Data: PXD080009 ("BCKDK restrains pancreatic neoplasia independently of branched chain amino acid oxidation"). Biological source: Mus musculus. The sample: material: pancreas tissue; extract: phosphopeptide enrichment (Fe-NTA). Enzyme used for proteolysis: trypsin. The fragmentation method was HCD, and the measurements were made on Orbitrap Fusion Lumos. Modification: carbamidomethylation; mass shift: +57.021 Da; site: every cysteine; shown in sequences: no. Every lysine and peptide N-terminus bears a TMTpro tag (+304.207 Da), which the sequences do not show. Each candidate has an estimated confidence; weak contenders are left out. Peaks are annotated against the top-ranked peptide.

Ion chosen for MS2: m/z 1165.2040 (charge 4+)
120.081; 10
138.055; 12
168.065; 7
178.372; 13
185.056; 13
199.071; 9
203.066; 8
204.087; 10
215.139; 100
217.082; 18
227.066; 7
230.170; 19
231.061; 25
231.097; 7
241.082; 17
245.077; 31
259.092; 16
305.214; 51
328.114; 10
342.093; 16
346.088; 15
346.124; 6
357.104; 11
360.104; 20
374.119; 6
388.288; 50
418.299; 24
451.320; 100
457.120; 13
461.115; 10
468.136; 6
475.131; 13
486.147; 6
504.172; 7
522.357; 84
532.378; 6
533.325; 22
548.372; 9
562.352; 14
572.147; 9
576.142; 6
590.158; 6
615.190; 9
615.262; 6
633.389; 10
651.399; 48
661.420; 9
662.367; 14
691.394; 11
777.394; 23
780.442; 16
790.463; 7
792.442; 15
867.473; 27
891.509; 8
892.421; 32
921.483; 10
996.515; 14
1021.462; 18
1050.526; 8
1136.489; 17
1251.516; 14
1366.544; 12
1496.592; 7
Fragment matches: [(120.081, "immonium F"), (215.139, "y2"), (305.214, "whole tag"), (342.093, "int DED-H2O"), (346.088, "int DDD"), (360.104, "int DED"), (374.119, "int DEE"), (418.299, "b1"), (461.115, "int DDDD"), (475.131, "int DEDD"), (533.325, "b2"), (661.420, "int EKV"), (662.367, "b3"), (691.394, "int EEK"), (777.394, "b4"), (790.463, "int EEKV"), (792.442, "int TEEK"), (892.421, "b5"), (1021.462, "b6"), (1136.489, "b7"), (1251.516, "b8"), (1366.544, "b9")]
Shortlist: {"LDEDDEDDDEDDEDDEDDDDDDFDEEETEEKVPV": "high, 90%"}
PTMs: only the fixed ones
Molecular formula: C174[13C]14H271N37[15N]4O96
Calculated monoisotopic mass: 4656.7935 Da
Error: -1.4 ppm
Matched intensity: 39%
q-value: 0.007
Termini: one end was not made by the enzyme